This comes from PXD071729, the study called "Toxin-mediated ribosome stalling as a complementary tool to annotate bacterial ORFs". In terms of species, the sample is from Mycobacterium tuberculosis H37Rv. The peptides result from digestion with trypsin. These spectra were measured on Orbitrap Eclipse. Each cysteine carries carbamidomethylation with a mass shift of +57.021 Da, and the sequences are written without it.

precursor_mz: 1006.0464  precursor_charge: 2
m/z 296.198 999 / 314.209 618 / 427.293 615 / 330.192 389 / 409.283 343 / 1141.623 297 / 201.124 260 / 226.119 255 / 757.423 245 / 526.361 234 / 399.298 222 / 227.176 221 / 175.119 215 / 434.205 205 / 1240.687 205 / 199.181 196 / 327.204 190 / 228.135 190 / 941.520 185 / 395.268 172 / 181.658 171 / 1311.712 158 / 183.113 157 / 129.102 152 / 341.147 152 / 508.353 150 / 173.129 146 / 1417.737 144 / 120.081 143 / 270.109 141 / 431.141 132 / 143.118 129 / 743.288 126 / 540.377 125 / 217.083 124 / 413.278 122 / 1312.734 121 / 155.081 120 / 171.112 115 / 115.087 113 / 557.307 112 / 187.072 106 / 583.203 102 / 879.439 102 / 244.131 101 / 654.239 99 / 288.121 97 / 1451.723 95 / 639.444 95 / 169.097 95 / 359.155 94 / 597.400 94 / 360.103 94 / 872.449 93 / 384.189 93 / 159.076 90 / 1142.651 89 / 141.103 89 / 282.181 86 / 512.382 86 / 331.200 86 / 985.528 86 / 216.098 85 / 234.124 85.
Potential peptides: {"VTTAGAAQAVGVLDSLPEGVR": "fairly confident"}
Modified residues: none
Theoretical neutral mass: 2010.0746 Da
Mass error: +1.8 ppm
Share of listed intensity explained: 18%
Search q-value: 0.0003
Protein: Diaminopimelate epimerase (dapF, P9WP19)
Residues: 48-68
Species: Mycobacterium tuberculosis
Observed mass: 2010.078 Da
Marked peaks:
175.12 → y1
557.31 → y5
757.42 → y7
872.45 → y8
985.53 → y9
1141.62 → y11
1240.69 → y12
1311.71 → y13
201.12 → b2
183.11 → b2-H2O
173.13 → a2